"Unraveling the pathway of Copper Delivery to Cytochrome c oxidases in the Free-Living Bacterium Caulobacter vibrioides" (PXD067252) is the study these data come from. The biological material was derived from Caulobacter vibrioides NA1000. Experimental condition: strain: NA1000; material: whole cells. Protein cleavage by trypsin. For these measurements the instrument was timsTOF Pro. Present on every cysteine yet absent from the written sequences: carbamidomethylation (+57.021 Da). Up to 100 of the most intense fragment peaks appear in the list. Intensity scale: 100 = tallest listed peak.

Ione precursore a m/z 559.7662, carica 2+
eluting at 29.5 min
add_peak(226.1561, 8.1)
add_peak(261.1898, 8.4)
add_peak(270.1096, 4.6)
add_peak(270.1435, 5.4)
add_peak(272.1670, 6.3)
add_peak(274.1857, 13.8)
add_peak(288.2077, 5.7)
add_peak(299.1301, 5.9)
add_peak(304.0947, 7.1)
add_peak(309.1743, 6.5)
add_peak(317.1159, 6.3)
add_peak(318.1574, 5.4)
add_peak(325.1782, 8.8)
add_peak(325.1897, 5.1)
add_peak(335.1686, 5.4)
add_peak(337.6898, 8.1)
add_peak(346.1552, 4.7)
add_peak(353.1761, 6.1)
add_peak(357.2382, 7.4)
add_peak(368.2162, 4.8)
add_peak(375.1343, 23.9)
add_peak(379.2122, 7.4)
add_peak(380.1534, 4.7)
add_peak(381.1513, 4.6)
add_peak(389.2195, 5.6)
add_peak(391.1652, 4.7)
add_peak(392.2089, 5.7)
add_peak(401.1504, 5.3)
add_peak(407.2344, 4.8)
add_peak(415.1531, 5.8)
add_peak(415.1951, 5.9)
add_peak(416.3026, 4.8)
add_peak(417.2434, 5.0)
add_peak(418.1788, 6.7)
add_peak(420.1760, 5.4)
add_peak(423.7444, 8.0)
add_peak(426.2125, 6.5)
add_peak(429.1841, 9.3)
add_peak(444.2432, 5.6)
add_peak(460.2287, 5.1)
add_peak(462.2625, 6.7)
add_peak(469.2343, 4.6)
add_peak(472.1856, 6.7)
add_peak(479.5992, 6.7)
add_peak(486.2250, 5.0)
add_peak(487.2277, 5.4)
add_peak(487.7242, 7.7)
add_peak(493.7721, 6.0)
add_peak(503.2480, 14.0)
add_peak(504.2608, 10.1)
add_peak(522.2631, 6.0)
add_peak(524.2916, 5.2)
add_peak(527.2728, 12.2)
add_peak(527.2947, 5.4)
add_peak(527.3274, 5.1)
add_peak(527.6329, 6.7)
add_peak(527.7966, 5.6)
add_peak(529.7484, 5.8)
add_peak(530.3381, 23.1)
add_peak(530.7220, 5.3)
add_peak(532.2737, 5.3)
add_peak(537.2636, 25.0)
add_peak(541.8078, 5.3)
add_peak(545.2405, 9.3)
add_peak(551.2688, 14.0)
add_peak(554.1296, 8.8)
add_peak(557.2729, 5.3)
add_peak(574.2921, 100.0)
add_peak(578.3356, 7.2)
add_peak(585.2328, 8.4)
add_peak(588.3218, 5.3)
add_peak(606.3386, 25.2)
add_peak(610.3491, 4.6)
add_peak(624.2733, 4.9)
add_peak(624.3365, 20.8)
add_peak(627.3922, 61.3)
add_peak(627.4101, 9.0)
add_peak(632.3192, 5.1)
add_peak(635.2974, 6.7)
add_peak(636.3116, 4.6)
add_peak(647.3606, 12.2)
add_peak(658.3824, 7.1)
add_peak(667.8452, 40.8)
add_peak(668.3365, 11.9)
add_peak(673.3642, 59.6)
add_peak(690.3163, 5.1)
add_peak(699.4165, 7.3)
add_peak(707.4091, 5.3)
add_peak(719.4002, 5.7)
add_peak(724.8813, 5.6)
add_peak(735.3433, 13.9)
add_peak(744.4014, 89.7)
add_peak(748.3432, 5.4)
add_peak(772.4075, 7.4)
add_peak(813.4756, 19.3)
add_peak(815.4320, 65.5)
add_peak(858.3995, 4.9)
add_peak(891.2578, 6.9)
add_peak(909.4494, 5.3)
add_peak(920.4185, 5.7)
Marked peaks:
274.1857: y2
389.2195: y3
503.2480: y4
574.2921: y5
673.3642: y6
744.4014: y7
815.4320: y8
304.0947: b3
375.1343: b4
545.2405: b6
486.2250: y4-NH3
557.2729: y5-NH3
Match: N[Deamidated]GMAAVANDVR [firm]
Mods: deamidation on N1; Elemental formula: C44H75N15O17S; Calculated monoisotopic mass: 1117.5186 Da; Precursor error: -0.7 ppm; Bond coverage: 7 of 10; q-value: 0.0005; Source protein: Cell elongation specific D,D-transpeptidase (CCNA_01615, A0A0H3C8J0); Protein's organism: Caulobacter vibrioides; Residues the ladder does not order: N1-M3, V10-R11